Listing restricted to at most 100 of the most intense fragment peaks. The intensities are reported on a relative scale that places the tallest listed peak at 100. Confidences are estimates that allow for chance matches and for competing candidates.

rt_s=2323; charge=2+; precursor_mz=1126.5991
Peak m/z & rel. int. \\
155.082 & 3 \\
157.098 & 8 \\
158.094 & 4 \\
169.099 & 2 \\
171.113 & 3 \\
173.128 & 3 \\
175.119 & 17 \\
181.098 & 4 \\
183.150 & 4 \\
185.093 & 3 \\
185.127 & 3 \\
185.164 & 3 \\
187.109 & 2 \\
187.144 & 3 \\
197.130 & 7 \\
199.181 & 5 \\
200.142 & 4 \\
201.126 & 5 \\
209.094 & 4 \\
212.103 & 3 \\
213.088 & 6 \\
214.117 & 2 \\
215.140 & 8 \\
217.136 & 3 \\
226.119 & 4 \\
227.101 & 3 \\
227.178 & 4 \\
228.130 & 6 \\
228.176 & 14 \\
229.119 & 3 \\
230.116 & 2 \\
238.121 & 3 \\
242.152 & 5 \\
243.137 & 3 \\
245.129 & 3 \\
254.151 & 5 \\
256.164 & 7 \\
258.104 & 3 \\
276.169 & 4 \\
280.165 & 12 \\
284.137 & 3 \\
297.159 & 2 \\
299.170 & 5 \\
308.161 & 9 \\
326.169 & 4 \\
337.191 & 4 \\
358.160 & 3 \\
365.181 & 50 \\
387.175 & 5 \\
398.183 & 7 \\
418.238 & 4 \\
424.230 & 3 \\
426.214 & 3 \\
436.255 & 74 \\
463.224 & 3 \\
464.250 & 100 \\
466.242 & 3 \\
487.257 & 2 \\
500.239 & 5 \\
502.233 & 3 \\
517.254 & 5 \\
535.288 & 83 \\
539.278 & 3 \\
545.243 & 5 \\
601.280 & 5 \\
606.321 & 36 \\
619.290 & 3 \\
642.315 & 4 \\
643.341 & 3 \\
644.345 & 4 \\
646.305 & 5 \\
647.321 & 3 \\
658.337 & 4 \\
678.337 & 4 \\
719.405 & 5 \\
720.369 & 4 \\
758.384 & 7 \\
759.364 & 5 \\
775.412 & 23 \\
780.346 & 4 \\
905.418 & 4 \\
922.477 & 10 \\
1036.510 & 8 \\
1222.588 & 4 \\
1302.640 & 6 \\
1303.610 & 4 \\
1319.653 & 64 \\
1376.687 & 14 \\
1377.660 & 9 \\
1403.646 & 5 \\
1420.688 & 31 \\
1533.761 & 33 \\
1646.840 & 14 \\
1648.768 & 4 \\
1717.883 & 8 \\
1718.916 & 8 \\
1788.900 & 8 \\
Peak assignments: 157.098 -> internal VG, 158.094 -> y1-17, 171.113 -> internal VA, 175.119 -> y1, 181.098 -> a2, 185.093 -> internal PS, 185.127 -> internal AI, 187.144 -> internal IT-28, 197.130 -> internal PV, 209.094 -> b2, 215.140 -> internal IT, 245.129 -> internal FP, 254.151 -> internal PVG, 256.164 -> internal VGV, 276.169 -> y2, 280.165 -> a3, 284.137 -> internal PW, 299.170 -> internal GVAA, 308.161 -> b3, 365.181 -> b4, 398.183 -> internal PWN, 436.255 -> a5, 464.250 -> b5, 535.288 -> b6, 606.321 -> b7, 719.405 -> b8, 758.384 -> y7-17, 775.412 -> y7, 922.477 -> y8, 1036.510 -> y9, 1222.588 -> y10, 1302.640 -> y11-17, 1319.653 -> y11, 1420.688 -> y12, 1533.761 -> y13, 1646.840 -> y14, 1717.883 -> y15
Match: [-17.0265]-QPVGVAAIITPWNFPSAMITR [99%]
Chemical formula: C105H162N26O27S
Precursor error: +0.6 ppm
Cleavages seen: 15 of 20
Protein: Succinate-semialdehyde dehydrogenase, mitochondrial (Aldh5a1, Q8BWF0)
Measured neutral mass: 2251.184 Da
Residues the ladder does not order: Q1-P2, P15-I19

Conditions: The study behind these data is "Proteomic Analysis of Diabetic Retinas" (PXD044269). The sample was prepared from Mus musculus. Experimental condition: strain: C57BL/6J; material: retina; extract: global proteome (no glycan enrichment). Protein cleavage by trypsin. Fragment spectra were generated by HCD and measured on LTQ Orbitrap Velos.